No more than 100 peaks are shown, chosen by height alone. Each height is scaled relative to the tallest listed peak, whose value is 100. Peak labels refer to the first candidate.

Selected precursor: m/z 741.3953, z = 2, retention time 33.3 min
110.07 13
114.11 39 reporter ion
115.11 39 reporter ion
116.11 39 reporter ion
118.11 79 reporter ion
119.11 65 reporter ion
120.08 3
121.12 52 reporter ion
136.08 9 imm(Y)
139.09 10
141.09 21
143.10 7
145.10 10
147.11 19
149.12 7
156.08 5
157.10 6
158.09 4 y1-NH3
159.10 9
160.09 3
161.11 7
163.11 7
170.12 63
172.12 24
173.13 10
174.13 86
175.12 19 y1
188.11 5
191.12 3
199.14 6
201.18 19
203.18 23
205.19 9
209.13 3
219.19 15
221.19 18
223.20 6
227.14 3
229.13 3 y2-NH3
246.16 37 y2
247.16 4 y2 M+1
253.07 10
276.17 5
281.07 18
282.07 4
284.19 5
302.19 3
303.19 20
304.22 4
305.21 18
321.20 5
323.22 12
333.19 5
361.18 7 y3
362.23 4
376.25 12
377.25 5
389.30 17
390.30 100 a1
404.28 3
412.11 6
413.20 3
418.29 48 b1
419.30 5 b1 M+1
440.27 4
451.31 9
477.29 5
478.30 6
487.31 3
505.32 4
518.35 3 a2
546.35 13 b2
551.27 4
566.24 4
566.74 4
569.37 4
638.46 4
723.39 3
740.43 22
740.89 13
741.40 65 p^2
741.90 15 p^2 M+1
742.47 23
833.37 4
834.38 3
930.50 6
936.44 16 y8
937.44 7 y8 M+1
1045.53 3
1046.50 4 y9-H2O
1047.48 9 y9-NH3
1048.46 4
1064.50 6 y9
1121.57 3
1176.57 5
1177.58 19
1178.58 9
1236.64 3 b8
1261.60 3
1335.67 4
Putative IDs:
1) [iTRAQ8plex]-IQPISYDDAR (99%)
Mods: an iTRAQ 8-plex tag on the N-terminus
Molecular formula: C58[13C]7H104N17[15N]O21
Monoisotopic mass: 1480.7829 Da
Explained intensity: 48%
Bond coverage: 5 of 9
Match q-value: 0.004
Order not fixed by the main ion series: P3-D7

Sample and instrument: The sample originates from Penaeus vannamei. Conditions of this sample: material: hepatopancreas; treatment: white spot syndrome virus infection; time: 12 h post infection. Enzyme used for proteolysis: trypsin. Data acquired on Q Exactive HF.